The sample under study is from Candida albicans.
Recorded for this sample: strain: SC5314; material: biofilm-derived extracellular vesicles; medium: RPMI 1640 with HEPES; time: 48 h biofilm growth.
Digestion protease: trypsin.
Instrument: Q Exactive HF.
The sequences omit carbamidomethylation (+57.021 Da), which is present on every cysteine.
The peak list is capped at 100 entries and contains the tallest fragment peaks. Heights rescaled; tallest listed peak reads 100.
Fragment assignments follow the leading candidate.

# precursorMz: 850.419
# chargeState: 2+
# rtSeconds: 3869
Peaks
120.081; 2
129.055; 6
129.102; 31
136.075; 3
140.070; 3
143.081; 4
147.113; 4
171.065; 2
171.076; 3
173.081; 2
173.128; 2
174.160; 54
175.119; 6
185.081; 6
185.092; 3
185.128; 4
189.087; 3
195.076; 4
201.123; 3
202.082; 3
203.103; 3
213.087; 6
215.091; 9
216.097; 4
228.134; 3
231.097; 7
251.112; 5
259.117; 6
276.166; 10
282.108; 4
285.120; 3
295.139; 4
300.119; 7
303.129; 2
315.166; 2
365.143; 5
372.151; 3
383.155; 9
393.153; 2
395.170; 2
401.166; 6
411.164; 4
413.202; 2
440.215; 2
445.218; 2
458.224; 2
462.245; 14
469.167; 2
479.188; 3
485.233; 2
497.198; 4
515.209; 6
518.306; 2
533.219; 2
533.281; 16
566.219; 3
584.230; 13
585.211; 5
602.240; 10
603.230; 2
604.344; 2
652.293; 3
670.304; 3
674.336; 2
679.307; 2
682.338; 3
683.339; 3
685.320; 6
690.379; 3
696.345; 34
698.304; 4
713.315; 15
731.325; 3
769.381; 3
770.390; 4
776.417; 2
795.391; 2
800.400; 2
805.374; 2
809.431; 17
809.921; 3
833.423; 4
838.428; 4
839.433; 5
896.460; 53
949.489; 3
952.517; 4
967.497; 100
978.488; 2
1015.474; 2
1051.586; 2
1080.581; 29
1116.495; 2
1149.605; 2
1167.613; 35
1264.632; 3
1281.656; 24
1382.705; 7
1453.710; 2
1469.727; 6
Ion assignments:
136.075 → immonium Y
171.076 → int TS-H2O
173.128 → int SI-CO
175.119 → y1
185.128 → int IA
189.087 → int TS
201.123 → int SI
202.082 → int NS
203.103 → a2
213.087 → b2-H2O
216.097 → int TN
231.097 → b2
276.166 → y2
285.120 → int STN-H2O
300.119 → b3-H2O
303.129 → int STN
315.166 → int NSI
401.166 → b4-H2O
445.218 → y3-NH3
462.245 → y3
515.209 → b5-H2O
533.219 → b5
533.281 → y4
602.240 → b6-H2O
603.230 → b6-NH3
683.339 → y12-NH3^2
696.345 → y5
809.431 → y6
896.460 → y7
949.489 → y8-H2O
967.497 → y8
1080.581 → y9
1149.605 → y10-H2O
1167.613 → y10
1264.632 → y11-NH3
1281.656 → y11
1382.705 → y12
1469.727 → y13
Putative IDs:
  ETSTNSIASIYAWTR | almost certain
Molecular formula: C74H114N20O26; Explained intensity: 59%; Cleavages seen: 13 of 14; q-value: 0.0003; Source protein: Isocitrate dehydrogenase [NADP] (IDP2, A0A1D8PS79); Residues: 326-340; Organism: Candida albicans; Measured neutral mass: 1698.823 Da